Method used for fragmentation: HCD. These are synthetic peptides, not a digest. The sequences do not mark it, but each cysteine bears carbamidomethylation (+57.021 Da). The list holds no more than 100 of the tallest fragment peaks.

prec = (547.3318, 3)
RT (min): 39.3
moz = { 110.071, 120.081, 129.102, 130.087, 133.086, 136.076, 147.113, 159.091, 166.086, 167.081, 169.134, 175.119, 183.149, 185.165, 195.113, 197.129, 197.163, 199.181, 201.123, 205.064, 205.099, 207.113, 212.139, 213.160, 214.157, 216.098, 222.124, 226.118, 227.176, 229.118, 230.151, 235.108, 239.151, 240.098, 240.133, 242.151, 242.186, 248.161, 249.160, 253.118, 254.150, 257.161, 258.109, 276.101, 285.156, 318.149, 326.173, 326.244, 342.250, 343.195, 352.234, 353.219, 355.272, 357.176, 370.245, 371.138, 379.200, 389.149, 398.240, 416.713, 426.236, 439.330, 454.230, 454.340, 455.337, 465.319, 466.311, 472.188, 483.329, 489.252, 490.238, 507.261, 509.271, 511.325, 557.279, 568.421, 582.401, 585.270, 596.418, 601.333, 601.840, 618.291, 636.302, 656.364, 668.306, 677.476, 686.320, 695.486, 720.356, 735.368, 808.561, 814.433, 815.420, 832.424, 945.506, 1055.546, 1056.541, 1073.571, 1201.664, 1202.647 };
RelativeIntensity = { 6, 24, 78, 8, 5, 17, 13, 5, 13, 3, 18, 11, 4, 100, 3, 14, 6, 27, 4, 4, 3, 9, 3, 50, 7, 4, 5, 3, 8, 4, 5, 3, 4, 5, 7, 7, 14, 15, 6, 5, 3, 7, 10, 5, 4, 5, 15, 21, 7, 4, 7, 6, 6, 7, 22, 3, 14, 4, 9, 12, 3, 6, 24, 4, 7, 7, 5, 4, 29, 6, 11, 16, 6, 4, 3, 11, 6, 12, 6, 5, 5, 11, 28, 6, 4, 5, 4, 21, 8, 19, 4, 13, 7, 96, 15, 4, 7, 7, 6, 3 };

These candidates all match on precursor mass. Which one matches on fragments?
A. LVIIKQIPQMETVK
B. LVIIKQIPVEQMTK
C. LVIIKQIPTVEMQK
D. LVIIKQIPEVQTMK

Candidate B.

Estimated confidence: high, 99%
Fragment assignments: 129.102 -> y1-H2O; 130.087 -> y1-NH3; 147.113 -> y1; 169.134 -> int. PV-CO; 185.165 -> a2; 197.129 -> int. PV; 199.181 -> int. II-CO; 201.123 -> int. VE-CO; 213.160 -> b2; 214.157 -> int. QI-CO; 227.176 -> int. II; 229.118 -> int. VE; 230.151 -> y2-H2O; 240.098 -> int. EQ-H2O; 242.151 -> int. QI; 242.186 -> int. IK; 248.161 -> y2; 257.161 -> int. KQ; 258.109 -> int. EQ; 326.173 -> int. PVE; 326.244 -> b3; 355.272 -> int. IIK; 357.176 -> int. VEQ; 370.245 -> int. IKQ; 371.138 -> int. EQM-H2O; 379.200 -> y3; 389.149 -> int. EQM; 416.713 -> y7²⁺; 439.330 -> b4; 454.230 -> int. PVEQ; 454.340 -> int. VIIK; 483.329 -> int. IIKQ; 489.252 -> y4-H2O; 490.238 -> y4-NH3; 507.261 -> y4; 585.270 -> int. PVEQM; 601.333 -> y10²⁺; 601.840 -> y10²⁺ isotope; 618.291 -> y5-H2O; 636.302 -> y5; 677.476 -> b6-H2O; 686.320 -> int. PVEQMT; 695.486 -> b6; 735.368 -> y6; 808.561 -> b7; 832.424 -> y7; 945.506 -> y8; 1055.546 -> y9-H2O; 1056.541 -> y9-NH3; 1073.571 -> y9; 1201.664 -> y10